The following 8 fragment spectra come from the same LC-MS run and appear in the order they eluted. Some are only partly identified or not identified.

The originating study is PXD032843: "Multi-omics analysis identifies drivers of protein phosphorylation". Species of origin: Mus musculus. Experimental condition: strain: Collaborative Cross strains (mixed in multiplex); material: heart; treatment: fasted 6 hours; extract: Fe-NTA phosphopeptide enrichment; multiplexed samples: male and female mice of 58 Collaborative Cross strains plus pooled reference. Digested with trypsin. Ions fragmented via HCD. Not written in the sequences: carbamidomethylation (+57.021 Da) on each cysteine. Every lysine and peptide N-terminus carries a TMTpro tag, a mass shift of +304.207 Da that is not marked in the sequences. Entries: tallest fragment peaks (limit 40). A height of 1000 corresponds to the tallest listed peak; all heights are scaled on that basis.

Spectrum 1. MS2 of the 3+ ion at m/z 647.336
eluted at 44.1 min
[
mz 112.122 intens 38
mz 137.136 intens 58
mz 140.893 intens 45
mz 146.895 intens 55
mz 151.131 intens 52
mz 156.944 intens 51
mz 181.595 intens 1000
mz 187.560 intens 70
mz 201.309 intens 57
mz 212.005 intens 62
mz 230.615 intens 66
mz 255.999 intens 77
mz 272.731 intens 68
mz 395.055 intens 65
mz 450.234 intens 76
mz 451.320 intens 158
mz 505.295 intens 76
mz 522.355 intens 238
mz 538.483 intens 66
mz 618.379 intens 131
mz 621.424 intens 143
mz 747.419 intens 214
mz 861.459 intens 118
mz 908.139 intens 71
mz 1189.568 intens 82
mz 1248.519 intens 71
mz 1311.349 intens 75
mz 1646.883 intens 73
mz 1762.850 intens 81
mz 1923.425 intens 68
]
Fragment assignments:
m/z 451.320: y1 +K
m/z 522.355: y2 +A
m/z 621.424: y3 +V
m/z 505.295: b2 +EA
m/z 618.379: b3 +I
m/z 747.419: b4 +E
m/z 861.459: b5 +N
Top candidate: EAIENS[+79.9663]YQVAK [0.70]; alternatively EAIENSY[+79.9663]QVAK [0.30]
The doubt is over which residue is modified.

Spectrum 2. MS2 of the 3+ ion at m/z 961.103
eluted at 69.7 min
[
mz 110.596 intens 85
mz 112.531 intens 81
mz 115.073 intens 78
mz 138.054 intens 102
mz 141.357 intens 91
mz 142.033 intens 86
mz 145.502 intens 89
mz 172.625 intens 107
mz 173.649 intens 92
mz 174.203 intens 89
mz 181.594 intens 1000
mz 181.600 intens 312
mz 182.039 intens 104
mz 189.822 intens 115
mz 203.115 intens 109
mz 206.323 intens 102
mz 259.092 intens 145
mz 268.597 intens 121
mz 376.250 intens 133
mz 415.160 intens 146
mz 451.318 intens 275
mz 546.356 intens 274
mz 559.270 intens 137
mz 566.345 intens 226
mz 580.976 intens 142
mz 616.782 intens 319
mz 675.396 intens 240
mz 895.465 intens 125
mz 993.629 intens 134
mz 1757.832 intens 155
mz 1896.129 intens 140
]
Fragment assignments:
m/z 451.318: y1 +K
m/z 566.345: y2 +D
m/z 895.465: y5 +EAE
m/z 376.250: b1 +A
m/z 546.356: b3 +GL
m/z 675.396: b4 +E
Top candidate: AGLEDS[+79.9663]EEDVEEAEVEAEDK [0.90]

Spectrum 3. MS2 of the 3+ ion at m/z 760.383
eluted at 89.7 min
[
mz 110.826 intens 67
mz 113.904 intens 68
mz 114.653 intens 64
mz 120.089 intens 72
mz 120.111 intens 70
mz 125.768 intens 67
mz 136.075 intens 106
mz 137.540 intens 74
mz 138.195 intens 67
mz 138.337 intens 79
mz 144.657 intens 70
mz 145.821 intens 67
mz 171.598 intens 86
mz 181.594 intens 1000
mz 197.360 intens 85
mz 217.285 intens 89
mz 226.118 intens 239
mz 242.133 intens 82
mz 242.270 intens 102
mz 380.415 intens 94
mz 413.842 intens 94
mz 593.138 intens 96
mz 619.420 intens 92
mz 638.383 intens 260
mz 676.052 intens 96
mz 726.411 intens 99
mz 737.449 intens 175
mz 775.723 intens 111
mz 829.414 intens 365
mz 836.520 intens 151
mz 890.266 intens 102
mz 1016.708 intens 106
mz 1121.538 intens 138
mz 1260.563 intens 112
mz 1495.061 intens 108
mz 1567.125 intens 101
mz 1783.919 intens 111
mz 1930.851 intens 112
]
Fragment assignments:
m/z 638.383: b3 +FVS
m/z 737.449: b4 +V
m/z 836.520: b5 +V
m/z 829.414: y9-H3PO4
m/z 136.075: immonium Y
Top candidate: FVSVVPQYQPSVS[+79.9663]SAGSR [0.20]; alternatively FVSVVPQYQPS[+79.9663]VSSAGSR [0.15]; alternatively FVSVVPQYQPSVSS[+79.9663]AGSR [0.15]; alternatively FVSVVPQYQPSVSSAGS[+79.9663]R [0.10]
The doubt is over which residue is modified.

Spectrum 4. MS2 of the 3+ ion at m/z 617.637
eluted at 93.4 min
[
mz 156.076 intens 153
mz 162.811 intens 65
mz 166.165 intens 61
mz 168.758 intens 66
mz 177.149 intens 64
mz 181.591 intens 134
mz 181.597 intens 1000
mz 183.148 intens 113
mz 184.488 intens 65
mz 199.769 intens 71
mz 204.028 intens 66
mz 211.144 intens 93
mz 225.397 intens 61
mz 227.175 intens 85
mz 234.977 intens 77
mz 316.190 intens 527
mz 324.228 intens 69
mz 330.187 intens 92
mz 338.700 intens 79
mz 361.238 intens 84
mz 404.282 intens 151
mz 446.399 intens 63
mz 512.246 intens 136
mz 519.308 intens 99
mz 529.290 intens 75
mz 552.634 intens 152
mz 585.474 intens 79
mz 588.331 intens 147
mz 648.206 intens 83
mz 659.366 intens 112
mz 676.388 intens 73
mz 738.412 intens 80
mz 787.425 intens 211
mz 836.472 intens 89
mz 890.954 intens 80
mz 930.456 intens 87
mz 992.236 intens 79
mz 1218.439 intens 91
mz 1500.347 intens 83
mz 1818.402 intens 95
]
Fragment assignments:
m/z 156.076: y1 +H
m/z 512.246: y4 +LDQ
m/z 738.412: y6 +LI
m/z 404.282: b1 +V
m/z 519.308: b2 +D
m/z 588.331: b3-H3PO4
m/z 659.366: b4-H3PO4
m/z 787.425: b5-H3PO4
m/z 324.228: PLI internal
Top candidate: VDS[+79.9663]AQMPLILDQH [0.99]

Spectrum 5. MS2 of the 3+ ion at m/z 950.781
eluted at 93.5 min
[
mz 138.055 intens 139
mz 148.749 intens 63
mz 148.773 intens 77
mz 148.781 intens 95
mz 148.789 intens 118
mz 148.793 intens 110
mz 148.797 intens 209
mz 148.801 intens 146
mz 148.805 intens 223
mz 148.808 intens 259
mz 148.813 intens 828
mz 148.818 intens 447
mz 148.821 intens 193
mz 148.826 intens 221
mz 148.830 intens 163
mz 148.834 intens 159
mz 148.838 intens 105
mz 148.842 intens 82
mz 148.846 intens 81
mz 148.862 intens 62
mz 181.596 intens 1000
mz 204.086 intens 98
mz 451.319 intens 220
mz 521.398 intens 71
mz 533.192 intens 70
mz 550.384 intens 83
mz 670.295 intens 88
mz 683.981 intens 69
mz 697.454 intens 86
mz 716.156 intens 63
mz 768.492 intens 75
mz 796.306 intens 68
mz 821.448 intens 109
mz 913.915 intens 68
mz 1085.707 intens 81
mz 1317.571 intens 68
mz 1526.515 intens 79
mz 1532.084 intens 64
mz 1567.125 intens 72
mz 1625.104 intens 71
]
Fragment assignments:
m/z 451.319: y1 +K
m/z 550.384: y2 +V
m/z 697.454: y3 +F
m/z 768.492: y4 +A
m/z 821.448: b5
Top candidate: LM[+15.9949]AGQEDSNGCINY[+79.9663]EAFVK [0.50]; alternatively LM[+15.9949]AGQEDS[+79.9663]NGCINYEAFVK [0.40]
The doubt is over which residue is modified.

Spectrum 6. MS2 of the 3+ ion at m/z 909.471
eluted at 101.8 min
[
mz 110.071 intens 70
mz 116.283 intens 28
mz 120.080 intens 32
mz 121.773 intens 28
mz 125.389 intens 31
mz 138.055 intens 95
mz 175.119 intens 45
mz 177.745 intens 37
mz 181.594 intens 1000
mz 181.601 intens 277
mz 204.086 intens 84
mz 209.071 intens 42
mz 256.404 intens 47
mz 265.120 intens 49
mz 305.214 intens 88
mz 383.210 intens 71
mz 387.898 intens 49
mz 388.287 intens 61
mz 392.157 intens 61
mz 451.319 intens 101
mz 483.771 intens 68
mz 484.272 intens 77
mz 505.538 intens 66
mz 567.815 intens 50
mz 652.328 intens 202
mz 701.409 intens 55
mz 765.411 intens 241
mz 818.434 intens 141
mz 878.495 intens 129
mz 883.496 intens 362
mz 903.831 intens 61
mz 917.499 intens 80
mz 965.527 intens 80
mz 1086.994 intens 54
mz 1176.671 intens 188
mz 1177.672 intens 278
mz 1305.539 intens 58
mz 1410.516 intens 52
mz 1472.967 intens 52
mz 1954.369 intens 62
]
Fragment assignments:
m/z 175.119: y1 +R
m/z 883.496: y8
m/z 652.328: b3 +M[+15.9949]AE
m/z 765.411: b4 +I
m/z 878.495: b5 +L
m/z 965.527: b6 +S
m/z 483.771: y9-H3PO4^2
m/z 1176.671: y11-H3PO4
m/z 701.409: b4-CH4SO
m/z 392.157: PLT[+79.9663] internal
m/z 305.214: tag ion
m/z 484.272: y9-H3PO4^2 isotope
Top candidate: M[+15.9949]AEILSGTETVPLT[+79.9663]PVAQEALR [0.90]

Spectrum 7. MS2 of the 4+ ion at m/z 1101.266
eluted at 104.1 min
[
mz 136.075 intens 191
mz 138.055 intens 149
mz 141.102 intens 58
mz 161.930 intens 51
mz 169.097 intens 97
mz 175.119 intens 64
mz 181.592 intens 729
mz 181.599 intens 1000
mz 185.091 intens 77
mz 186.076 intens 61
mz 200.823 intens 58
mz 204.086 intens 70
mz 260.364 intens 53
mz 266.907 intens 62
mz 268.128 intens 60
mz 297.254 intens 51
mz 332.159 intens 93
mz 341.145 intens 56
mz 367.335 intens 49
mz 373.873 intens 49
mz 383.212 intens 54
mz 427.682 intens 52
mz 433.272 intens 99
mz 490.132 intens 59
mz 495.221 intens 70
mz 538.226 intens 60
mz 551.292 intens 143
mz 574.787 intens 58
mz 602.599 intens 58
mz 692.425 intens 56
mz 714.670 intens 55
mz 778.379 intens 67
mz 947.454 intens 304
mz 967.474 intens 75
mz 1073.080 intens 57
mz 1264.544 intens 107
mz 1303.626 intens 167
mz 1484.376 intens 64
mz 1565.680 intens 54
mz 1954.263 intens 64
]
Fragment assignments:
m/z 175.119: y1 +R
m/z 551.292: y5
m/z 947.454: y9
m/z 1303.626: y13
m/z 433.272: b1 +Q
m/z 1264.544: b9
m/z 332.159: PSF internal
m/z 495.221: PAYY internal
m/z 136.075: immonium Y
Top candidate: QSSASGY[+79.9663]QAPSTPSFPVSPAYYPGLSSPATSPSPDSAAFR [0.25]; alternatively QSSAS[+79.9663]GYQAPSTPSFPVSPAYYPGLSSPATSPSPDSAAFR [0.10]; alternatively QS[+79.9663]SASGYQAPSTPSFPVSPAYYPGLSSPATSPSPDSAAFR [0.05]; alternatively QSS[+79.9663]ASGYQAPSTPSFPVSPAYYPGLSSPATSPSPDSAAFR [0.05]
The doubt is over which residue is modified.

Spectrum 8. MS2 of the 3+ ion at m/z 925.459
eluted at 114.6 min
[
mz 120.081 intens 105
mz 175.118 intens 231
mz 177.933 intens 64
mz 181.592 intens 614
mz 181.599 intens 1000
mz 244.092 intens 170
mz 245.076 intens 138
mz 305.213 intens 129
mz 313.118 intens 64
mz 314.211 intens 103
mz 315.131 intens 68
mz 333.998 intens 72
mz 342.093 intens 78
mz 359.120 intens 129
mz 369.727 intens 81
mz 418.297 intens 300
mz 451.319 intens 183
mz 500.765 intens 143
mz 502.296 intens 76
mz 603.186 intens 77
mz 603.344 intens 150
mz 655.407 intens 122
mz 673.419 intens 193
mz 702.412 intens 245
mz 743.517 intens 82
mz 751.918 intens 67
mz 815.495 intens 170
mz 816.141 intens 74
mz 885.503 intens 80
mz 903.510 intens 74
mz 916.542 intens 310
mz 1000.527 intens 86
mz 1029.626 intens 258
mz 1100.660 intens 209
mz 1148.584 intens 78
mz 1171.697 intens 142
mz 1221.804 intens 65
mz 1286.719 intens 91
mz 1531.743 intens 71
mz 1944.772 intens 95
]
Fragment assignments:
m/z 175.118: y1 +R
m/z 502.296: y4 +VLD
m/z 603.344: y5 +T
m/z 702.412: y6 +V
m/z 815.495: y7 +I
m/z 916.542: y8 +T
m/z 1029.626: y9 +L
m/z 1100.660: y10 +A
m/z 1171.697: y11 +A
m/z 1286.719: y12 +D
m/z 418.297: b1 +L
m/z 673.419: b4-H3PO4
m/z 903.510: b6-H3PO4
m/z 315.131: QDA internal
m/z 359.120: DQD internal
m/z 305.213: tag ion
Top candidate: LSS[+79.9663]VTEDEDQDAALTIVTVLDR [0.50]; alternatively LS[+79.9663]SVTEDEDQDAALTIVTVLDR [0.35]; alternatively LSSVT[+79.9663]EDEDQDAALTIVTVLDR [0.10]
The doubt is over which residue is modified.